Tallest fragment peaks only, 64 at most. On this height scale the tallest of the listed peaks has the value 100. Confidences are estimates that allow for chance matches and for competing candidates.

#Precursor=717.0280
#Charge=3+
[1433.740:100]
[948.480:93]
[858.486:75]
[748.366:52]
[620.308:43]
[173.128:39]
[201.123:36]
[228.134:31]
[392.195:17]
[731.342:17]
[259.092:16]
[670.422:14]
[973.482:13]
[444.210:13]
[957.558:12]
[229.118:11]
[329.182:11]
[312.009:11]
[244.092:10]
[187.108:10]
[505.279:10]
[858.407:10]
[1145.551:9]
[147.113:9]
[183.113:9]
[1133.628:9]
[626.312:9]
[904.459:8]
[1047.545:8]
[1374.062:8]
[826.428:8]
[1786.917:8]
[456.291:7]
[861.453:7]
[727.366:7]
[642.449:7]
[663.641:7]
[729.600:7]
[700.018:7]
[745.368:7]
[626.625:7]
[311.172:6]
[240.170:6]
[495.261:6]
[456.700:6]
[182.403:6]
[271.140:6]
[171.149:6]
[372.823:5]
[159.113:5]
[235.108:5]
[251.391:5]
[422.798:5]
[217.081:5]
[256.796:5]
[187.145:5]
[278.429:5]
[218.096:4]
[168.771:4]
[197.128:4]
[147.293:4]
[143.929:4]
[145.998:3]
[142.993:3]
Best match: VTQLDSTVEEVSLQDINMK (secure, 98%)
PTMs: none
Formula: C90H153N23O35S
Explained intensity: 55%
Bond coverage: 12 of 18
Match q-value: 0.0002
Taxon: Mus musculus
Observed mass: 2148.062 Da
Stretches of unproven order: V1-T2, L4-T7, V8-E9, N17-M18
Fragment annotation: 147.113: y1 | 159.113: VS-CO internal | 173.128: a2 | 183.113: b2-H2O | 187.108: VS internal | 201.123: b2 | 228.134: IN internal | 229.118: LD internal | 244.092: QD internal | 259.092: EE internal | 311.172: b3-H2O | 329.182: b3 | 392.195: y3 | 444.210: QLDS internal | 505.279: y4 | 620.308: y5 | 626.312: b6-H2O | 727.366: b7-H2O | 731.342: y6-NH3 | 745.368: b7 | 748.366: y6 | 826.428: b8-H2O | 861.453: y7 | 948.480: y8 | 973.482: b9 | 1047.545: y9

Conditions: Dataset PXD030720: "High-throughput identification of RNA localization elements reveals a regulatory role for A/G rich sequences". The specimen is from Mus musculus. Recorded for this sample: material: RNA pull-down eluate from differentiated neuronal cell lysate; extract: desthiobiotinylated RNA affinity purification. Digested with trypsin. MS used: Q Exactive HF. These are deconvoluted peaks, so an ion of higher charge, the precursor included, can appear at its 1+ m/z.